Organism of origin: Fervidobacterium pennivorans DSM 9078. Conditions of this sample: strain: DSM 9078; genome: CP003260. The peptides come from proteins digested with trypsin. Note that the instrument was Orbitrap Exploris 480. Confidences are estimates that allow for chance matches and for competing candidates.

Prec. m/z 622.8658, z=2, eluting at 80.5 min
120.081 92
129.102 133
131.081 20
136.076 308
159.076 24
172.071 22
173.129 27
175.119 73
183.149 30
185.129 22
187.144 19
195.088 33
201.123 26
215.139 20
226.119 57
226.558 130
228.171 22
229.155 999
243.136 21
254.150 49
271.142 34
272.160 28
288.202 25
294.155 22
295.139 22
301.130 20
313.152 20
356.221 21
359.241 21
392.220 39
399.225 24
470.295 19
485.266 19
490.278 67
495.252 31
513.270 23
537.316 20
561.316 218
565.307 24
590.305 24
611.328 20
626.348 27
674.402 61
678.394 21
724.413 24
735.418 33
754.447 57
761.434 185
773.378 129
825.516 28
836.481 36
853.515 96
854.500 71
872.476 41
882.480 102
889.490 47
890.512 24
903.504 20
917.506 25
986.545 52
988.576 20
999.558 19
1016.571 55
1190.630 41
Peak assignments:
Y immonium: 136.08
int(GN): 172.07
int(IE-CO): 215.14
b(2): 228.17
y(2): 229.16
int(IE): 243.14
int(GNV): 271.14
int(IEI): 356.22
y(3): 392.22
b(4): 470.30
b(7): 754.45
a(8): 825.52
b(8)-NH3: 836.48
b(8): 853.52
b(9)-NH3: 999.56
b(9): 1016.57
Proposed peptide: VKIEIGNVYPL
Assignment confidence: 99%
Formula: C59H97N13O16 | Calculated monoisotopic mass: 1243.7176 Da | Precursor error: -0.5 ppm | Matched intensity: 44% | Bond coverage: 5 of 10 | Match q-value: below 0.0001 | Protein match: Cell shape-determining protein MreB (mreB, H9U9P1) | Position in protein: 207-217